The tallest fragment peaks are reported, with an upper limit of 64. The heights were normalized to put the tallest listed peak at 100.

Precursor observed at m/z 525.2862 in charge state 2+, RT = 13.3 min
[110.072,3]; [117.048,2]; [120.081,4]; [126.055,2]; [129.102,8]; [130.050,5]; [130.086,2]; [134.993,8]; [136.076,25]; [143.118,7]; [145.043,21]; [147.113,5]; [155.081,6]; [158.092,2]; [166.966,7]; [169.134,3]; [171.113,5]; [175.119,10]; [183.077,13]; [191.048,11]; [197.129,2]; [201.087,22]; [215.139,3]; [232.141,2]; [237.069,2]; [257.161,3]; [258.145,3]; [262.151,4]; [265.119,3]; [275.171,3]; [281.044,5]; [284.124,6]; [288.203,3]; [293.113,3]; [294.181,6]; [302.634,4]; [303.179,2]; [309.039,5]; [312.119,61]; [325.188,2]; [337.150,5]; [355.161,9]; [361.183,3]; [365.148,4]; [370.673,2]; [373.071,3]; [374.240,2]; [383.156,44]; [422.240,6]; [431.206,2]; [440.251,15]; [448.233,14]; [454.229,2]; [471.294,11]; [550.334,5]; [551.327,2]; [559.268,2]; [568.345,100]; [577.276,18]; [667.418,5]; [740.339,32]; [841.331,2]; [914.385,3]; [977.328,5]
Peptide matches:
1. [Gln->pyro-Glu]-QAEAVPPVQK (prob. 99%)
Modified residues: cyclisation to pyroglutamate on the N-terminus
Elemental formula: C47H76N12O15
Monoisotopic mass: 1048.5553 Da
Precursor error: +2.4 ppm
Cleavages seen: 8 of 9
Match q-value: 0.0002
Protein match: Elongation factor 1-gamma 2 (LOC100832936, I1GXU5)
Protein's organism: Brachypodium distachyon
Stretches of unproven order: Q1-A2
Annotation:
147.11 y(1)
275.17 y(2)
374.24 y(3)
471.29 y(4)
568.35 y(5)
667.42 y(6)
183.08 b(2)
312.12 b(3)
383.16 b(4)
129.10 y(1)-H2O
130.09 y(1)-NH3
257.16 y(2)-H2O
258.15 y(2)-NH3
365.15 b(4)-H2O
155.08 a(2)
284.12 a(3)
355.16 a(4)
143.12 int(AV-CO)
169.13 int(VP-CO)
171.11 int(AV)
197.13 int(VP)
201.09 int(AE)
294.18 int(VPP)
325.19 int(PVQ)
422.24 int(PPVQ)

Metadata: The sample is from Brachypodium distachyon. Protease: trypsin. Peptides were fragmented with HCD and the spectra were recorded on Q Exactive HF.